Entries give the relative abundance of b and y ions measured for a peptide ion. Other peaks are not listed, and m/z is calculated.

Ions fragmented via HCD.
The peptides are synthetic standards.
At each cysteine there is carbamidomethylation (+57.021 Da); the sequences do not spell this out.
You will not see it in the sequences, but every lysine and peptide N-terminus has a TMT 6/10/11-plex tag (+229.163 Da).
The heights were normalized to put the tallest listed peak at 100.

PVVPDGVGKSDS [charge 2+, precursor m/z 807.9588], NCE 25
426.291 36 b2
525.360 100 b3
545.783 1 y9(2+)
654.408 10 b9(2+)
665.367 2 y4
697.924 6 b10(2+)
722.388 9 y5
737.440 60 b5
755.438 86 b11(2+)
821.457 2 y6
878.478 53 y7
893.529 4 b7
1090.558 46 y9
1189.626 7 y10
1288.695 2 y11

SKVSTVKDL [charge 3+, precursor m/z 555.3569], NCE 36
317.202 25 b1
337.734 92 b2(2+)
387.268 100 b3(2+)
430.784 83 b4(2+)
481.308 92 b5(2+)
530.842 83 b6(2+)
604.387 67 y3
674.434 50 y8(2+)
703.455 33 y4
709.471 8 b7(2+)
804.503 42 y5
891.535 50 y6
961.608 8 b5
990.603 17 y7
1060.677 8 b6

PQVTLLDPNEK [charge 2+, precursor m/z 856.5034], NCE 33
376.276 16 y1
455.282 14 b2
505.318 5 y2
554.350 12 b3
619.361 2 y3
655.398 13 b4
716.414 100 y4
768.482 14 b5
831.441 11 y5
881.566 13 b6
944.525 5 y6
996.593 68 b7
1057.609 2 y7
1158.657 9 y8
1257.725 2 y9
1336.731 1 b10

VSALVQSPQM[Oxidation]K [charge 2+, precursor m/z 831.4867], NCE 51
329.239 58 b1
376.276 18 y1
416.271 94 b2
487.308 100 b3
600.392 55 b4
699.460 13 b5
827.519 4 b6

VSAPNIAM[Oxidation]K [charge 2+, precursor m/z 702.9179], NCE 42
329.239 70 b1
376.276 43 y1
416.271 100 b2
459.768 1 y6(2+)
487.308 78 b3
523.311 5 y2
584.361 4 b4
594.348 6 y3
698.403 39 b5
707.432 1 y4
811.488 18 b6
882.525 16 b7
918.528 4 y6
1076.597 2 y8

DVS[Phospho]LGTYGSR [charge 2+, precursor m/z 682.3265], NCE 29
175.119 79 y1
262.151 12 y2
319.172 26 y3
345.197 100 b1
444.266 30 b2
482.236 28 y4
583.283 22 y5
640.305 55 y6
753.389 76 y7
1019.456 12 y9

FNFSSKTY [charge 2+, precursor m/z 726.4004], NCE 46
182.081 4 y1
377.239 80 b1
491.282 100 b2
638.350 34 b3
640.387 16 y3
725.382 33 b4
727.419 17 y4
812.414 16 b5
814.451 12 y5
961.519 8 y6
1075.562 6 y7

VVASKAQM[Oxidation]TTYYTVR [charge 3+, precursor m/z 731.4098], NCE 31
175.119 100 y1
274.187 9 y2
329.239 62 b1
375.235 7 y3
428.307 23 b2
472.321 30 b5(2+)
499.344 15 b3
507.839 32 b6(2+)
538.298 8 y4
571.869 41 b7(2+)
586.376 5 b4
645.386 19 b8(2+)
746.434 20 b10(2+)
802.409 49 y6
827.966 22 b11(2+)
847.443 8 y12(2+)
882.961 23 y13(2+)
903.457 19 y7
909.497 18 b12(2+)
932.495 41 y14(2+)
960.021 20 b13(2+)
1009.555 22 b14(2+)
1050.492 7 y8
1249.588 7 y10

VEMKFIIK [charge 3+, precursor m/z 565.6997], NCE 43
329.239 52 b1
376.276 100 y1
458.281 55 b2
473.793 27 b4(2+)
489.360 60 y2
547.328 47 b5(2+)
553.889 9 y5(2+)
589.322 14 b3
602.444 27 y3
603.870 33 b6(2+)
619.409 20 y6(2+)
660.412 10 b7(2+)
683.930 20 y7(2+)
749.512 27 y4
946.580 3 b4
1093.648 4 b5
1106.770 1 y5
1206.732 1 b6
1237.811 1 y6

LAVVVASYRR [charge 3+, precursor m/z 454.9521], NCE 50
175.119 41 y1
343.254 57 b1
414.291 100 b2
513.360 38 b3
612.428 6 b4
652.353 1 y5

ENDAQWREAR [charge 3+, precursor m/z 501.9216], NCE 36
175.119 50 y1
246.156 52 y2
266.154 2 y4(2+)
359.213 9 b1
375.199 13 y3
458.741 96 y7(2+)
473.256 19 b2
565.283 13 b7(2+)
573.276 13 y9(2+)
588.283 100 b3
629.804 20 b8(2+)
659.320 22 b4
665.323 10 b9(2+)
787.378 19 b5